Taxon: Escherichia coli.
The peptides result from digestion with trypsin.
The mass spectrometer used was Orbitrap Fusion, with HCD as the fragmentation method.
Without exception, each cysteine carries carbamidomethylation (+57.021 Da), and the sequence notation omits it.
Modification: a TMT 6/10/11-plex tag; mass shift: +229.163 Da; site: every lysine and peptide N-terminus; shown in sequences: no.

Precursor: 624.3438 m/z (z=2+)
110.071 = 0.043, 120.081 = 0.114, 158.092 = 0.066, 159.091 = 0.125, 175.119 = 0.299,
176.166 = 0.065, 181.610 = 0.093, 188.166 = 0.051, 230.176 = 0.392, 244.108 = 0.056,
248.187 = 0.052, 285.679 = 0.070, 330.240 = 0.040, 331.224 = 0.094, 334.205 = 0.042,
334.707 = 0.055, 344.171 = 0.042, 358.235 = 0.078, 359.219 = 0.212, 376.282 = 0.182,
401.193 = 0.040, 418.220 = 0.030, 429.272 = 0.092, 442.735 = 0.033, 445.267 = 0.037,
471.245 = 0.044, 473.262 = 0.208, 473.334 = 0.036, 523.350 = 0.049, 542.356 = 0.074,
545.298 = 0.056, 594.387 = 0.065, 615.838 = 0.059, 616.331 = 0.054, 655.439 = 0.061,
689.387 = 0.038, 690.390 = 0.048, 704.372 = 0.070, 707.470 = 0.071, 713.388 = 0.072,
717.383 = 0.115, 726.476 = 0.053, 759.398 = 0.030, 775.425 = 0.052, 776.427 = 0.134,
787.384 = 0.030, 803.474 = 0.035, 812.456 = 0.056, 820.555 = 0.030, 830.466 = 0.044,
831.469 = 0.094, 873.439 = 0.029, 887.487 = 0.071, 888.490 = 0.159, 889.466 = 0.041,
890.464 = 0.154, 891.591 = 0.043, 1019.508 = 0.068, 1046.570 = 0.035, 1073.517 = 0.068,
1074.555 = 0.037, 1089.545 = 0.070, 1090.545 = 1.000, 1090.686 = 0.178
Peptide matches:
1) ENPFLGWR: 99%
Chemical formula: C56[13C]4H87N14[15N]O14 | Theoretical neutral mass: 1246.6661 Da | Precursor mass error: +5.5 ppm | Matched intensity: 29% | Bonds covered: 6 of 7 | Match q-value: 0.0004 | Species: Escherichia coli | Cleavage: one end was not made by the enzyme
Peak identities:
110.071 = 0.043 (unknown), 120.081 = 0.114 (immonium F), 158.092 = 0.066 (y1-NH3), 159.091 = 0.125 (immonium W), 175.119 = 0.299 (y1),
176.166 = 0.065 (unknown), 181.610 = 0.093 (unknown), 188.166 = 0.051 (unknown), 230.176 = 0.392 (unknown), 244.108 = 0.056 (unknown),
248.187 = 0.052 (unknown), 285.679 = 0.070 (unknown), 330.240 = 0.040 (unknown), 331.224 = 0.094 (a1), 334.205 = 0.042 (unknown),
334.707 = 0.055 (unknown), 344.171 = 0.042 (y2-NH3), 358.235 = 0.078 (unknown), 359.219 = 0.212 (b1), 376.282 = 0.182 (unknown),
401.193 = 0.040 (y3-NH3), 418.220 = 0.030 (y3), 429.272 = 0.092 (unknown), 442.735 = 0.033 (unknown), 445.267 = 0.037 (a2),
471.245 = 0.044 (unknown), 473.262 = 0.208 (b2), 473.334 = 0.036 (unknown), 523.350 = 0.049 (unknown), 542.356 = 0.074 (unknown),
545.298 = 0.056 (unknown), 594.387 = 0.065 (unknown), 615.838 = 0.059 (prec-NH3 2+), 616.331 = 0.054 (unknown), 655.439 = 0.061 (unknown),
689.387 = 0.038 (a4), 690.390 = 0.048 (unknown), 704.372 = 0.070 (unknown), 707.470 = 0.071 (unknown), 713.388 = 0.072 (unknown),
717.383 = 0.115 (b4), 726.476 = 0.053 (unknown), 759.398 = 0.030 (unknown), 775.425 = 0.052 (y6), 776.427 = 0.134 (unknown),
787.384 = 0.030 (unknown), 803.474 = 0.035 (unknown), 812.456 = 0.056 (b5-H2O), 820.555 = 0.030 (unknown), 830.466 = 0.044 (b5),
831.469 = 0.094 (unknown), 873.439 = 0.029 (unknown), 887.487 = 0.071 (b6), 888.490 = 0.159 (unknown), 889.466 = 0.041 (y7),
890.464 = 0.154 (unknown), 891.591 = 0.043 (unknown), 1019.508 = 0.068 (unknown), 1046.570 = 0.035 (unknown), 1073.517 = 0.068 (unknown),
1074.555 = 0.037 (unknown), 1089.545 = 0.070 (unknown), 1090.545 = 1.000 (unknown), 1090.686 = 0.178 (unknown)